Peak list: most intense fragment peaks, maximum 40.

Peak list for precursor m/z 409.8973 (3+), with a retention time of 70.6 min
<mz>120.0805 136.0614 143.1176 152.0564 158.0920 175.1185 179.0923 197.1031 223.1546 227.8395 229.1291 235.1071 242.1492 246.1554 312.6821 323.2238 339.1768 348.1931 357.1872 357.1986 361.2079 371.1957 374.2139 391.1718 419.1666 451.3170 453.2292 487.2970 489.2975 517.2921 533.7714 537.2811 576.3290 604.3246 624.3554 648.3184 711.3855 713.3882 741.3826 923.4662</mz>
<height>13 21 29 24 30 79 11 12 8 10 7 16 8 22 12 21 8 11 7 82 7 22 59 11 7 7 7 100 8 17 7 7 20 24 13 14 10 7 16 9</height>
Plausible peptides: {"(tmtpro)-DPSHIQAR": "likely, 75%"}
Interpreted peaks:
| m/z | ion |
|---|---|
| 158.0920 | y1-NH3 |
| 175.1185 | y1 |
| 229.1291 | y2-NH3 |
| 242.1492 | internal-IQ |
| 246.1554 | y2 |
| 312.6821 | y5++ |
| 357.1872 | y3-NH3 |
| 371.1957 | b4++ |
| 374.2139 | y3 |
| 487.2970 | y4 |
| 489.2975 | a2 |
| 517.2921 | b2 |
| 576.3290 | a3 |
| 604.3246 | b3 |
| 624.3554 | y5 |
| 711.3855 | y6 |
| 713.3882 | a4 |
| 741.3826 | b4 |

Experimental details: The sample was taken from Homo sapiens. Recorded for this sample: method: TMTpro 18-plex, Orbitrap HCD MS2. The peptides come from proteins digested with trypsin. Frag. method: HCD.